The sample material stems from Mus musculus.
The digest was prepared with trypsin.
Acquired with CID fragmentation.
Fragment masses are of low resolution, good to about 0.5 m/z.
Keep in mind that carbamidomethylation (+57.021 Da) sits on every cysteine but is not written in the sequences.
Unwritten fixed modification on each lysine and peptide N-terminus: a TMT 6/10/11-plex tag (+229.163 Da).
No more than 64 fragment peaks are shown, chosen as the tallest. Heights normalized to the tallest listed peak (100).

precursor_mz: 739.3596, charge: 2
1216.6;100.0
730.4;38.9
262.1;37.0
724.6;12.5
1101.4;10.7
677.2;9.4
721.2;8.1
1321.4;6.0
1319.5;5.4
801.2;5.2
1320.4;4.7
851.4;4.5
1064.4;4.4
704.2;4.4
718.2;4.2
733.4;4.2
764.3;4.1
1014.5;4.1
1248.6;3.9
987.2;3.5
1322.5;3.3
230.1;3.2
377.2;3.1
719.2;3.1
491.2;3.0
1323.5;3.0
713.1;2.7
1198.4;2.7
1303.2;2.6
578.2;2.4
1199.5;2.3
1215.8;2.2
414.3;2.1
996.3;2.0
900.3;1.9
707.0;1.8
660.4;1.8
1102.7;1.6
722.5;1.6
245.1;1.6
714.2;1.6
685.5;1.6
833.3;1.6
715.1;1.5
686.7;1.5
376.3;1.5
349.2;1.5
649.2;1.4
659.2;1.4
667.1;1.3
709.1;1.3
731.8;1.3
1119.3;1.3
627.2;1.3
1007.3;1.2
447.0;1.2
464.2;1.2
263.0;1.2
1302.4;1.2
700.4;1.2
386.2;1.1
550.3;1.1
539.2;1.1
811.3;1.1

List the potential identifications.
FNSVSSYSDSR
Match probability: 0.99

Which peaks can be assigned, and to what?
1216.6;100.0 b9
730.4;38.9 precursor-H2O²⁺
262.1;37.0 y2
724.6;12.5 ?
1101.4;10.7 y10 or b8
677.2;9.4 b4
721.2;8.1 ?
1321.4;6.0 ?
1319.5;5.4 ?
801.2;5.2 y7
1320.4;4.7 ?
851.4;4.5 b6
1064.4;4.4 ?
704.2;4.4 ?
718.2;4.2 ?
733.4;4.2 ?
764.3;4.1 b5
1014.5;4.1 b7
1248.6;3.9 ?
987.2;3.5 y9
1322.5;3.3 ?
230.1;3.2 ?
377.2;3.1 ?
719.2;3.1 ?
491.2;3.0 b2
1323.5;3.0 ?
713.1;2.7 ?
1198.4;2.7 b9-H2O
1303.2;2.6 ?
578.2;2.4 b3
1199.5;2.3 ?
1215.8;2.2 ?
414.3;2.1 ?
996.3;2.0 ?
900.3;1.9 ?
707.0;1.8 ?
660.4;1.8 ?
1102.7;1.6 ?
722.5;1.6 ?
245.1;1.6 ?
714.2;1.6 ?
685.5;1.6 ?
833.3;1.6 ?
715.1;1.5 ?
686.7;1.5 ?
376.3;1.5 ?
349.2;1.5 ?
649.2;1.4 ?
659.2;1.4 ?
667.1;1.3 ?
709.1;1.3 ?
731.8;1.3 ?
1119.3;1.3 ?
627.2;1.3 ?
1007.3;1.2 ?
447.0;1.2 ?
464.2;1.2 ?
263.0;1.2 ?
1302.4;1.2 ?
700.4;1.2 ?
386.2;1.1 ?
550.3;1.1 ?
539.2;1.1 ?
811.3;1.1 ?